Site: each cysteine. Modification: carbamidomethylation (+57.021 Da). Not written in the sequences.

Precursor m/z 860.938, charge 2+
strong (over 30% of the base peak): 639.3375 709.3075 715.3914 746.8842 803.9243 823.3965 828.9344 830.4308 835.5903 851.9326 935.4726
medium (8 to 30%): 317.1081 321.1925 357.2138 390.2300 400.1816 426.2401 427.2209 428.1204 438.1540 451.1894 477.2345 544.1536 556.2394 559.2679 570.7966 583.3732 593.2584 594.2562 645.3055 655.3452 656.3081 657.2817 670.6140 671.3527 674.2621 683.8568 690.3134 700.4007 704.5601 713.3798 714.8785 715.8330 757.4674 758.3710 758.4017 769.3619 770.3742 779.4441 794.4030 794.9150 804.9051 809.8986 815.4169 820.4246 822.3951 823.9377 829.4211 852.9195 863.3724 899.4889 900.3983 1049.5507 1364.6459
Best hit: DIKSDNILLGM(+15.99)DGSVK
Posterior probability: 90%
Other candidates: none
Modifications: oxidation on M11; Calculated monoisotopic mass: 1719.8713 Da; Intensity explained: 35%; Bond coverage: 7 of 15; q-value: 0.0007; Neutral mass: 1719.861 Da; Stretches of unproven order: D1-I2, S4-D5, N6-I7, G10-D12, G13-K16
Fragment ions: 317.1081 [SDN internal] | 357.2138 [b(3)] | 390.2300 [y(4)] | 426.2401 [b(4)-H2O] | 427.2209 [b(4)-NH3] | 559.2679 [b(5)] | 709.3075 [y(7)] | 714.8785 [y(14)-CH4SO^2+] | 746.8842 [y(14)^2+] | 758.4017 [y(8)-CH4SO] | 769.3619 [b(7)-NH3] | 794.4030 [y(15)-H2O^2+] | 794.9150 [y(15)-NH3^2+] | 822.3951 [y(8)] | 828.9344 [precursor-CH4SO^2+] | 851.9326 [precursor-H2O^2+] | 899.4889 [b(8)] | 935.4726 [y(9)] | 1364.6459 [y(13)]

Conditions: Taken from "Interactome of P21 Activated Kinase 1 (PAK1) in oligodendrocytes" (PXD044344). Sampled organism(s): Rattus norvegicus. The sample: material: primary oligodendrocyte culture cells; treatment: anti-PAK1 immunoprecipitation; time: 4 days in vitro; extract: PAK1 immunoprecipitate, in-gel trypsin digest. Protein digestion was performed with trypsin. Instrument used: timsTOF Pro.